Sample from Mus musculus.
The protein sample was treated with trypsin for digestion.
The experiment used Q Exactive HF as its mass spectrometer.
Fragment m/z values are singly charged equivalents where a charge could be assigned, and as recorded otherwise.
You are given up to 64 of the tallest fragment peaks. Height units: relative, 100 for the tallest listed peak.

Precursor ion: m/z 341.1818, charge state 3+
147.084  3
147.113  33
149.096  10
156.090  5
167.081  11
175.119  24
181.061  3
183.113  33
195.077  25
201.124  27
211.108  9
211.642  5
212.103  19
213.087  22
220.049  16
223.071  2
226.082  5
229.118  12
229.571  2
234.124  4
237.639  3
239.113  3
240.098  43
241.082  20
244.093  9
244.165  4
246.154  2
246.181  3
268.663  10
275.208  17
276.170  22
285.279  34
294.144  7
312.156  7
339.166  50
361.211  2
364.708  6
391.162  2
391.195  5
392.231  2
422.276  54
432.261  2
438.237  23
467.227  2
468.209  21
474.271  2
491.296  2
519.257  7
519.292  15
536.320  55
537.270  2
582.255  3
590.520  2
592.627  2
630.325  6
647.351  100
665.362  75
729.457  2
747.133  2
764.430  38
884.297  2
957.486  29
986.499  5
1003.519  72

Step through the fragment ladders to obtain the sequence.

Precursor neutral mass is 1020.524 Da (m/z 341.1818, charge state 3+).

y-ion series, C-terminus onward, starting at 19.018 (water plus a proton):
y1 147.113: +128.095 = K
y2 275.208: +128.095 = K
y3 422.276: +147.068 = F
y4 536.320: +114.044 = N
y5 665.362: +129.042 = E
y6 764.430: +99.068 = V
The last y ion falls 257.10 short of MH+, which corresponds to a gap that may be A + W, or E + Q (this step gives no order)

Partial sequence: [257.10]VENFKK.

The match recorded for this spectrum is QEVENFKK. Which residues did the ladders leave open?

- QE: calculated 257.101, observed 257.10
The whole peptide comes to 1020.524 Da, against 1020.524 measured.

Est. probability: 99%
Interpreted peaks:
  147.113 y1
  201.124 internal EV-28
  211.108 internal EV-18
  211.642 y3^2+
  226.082 internal EN-18
  229.118 internal EV
  240.098 b2-18
  241.082 b2-17
  244.093 internal EN
  268.663 y4^2+
  275.208 y2
  276.170 internal FK
  339.166 b3-18
  391.162 internal ENF
  422.276 y3
  438.237 y7-18^2+
  468.209 b4-18
  519.257 internal ENFK
  519.292 y4-17
  536.320 y4
  582.255 b5-18
  647.351 y5-18
  665.362 y5
  764.430 y6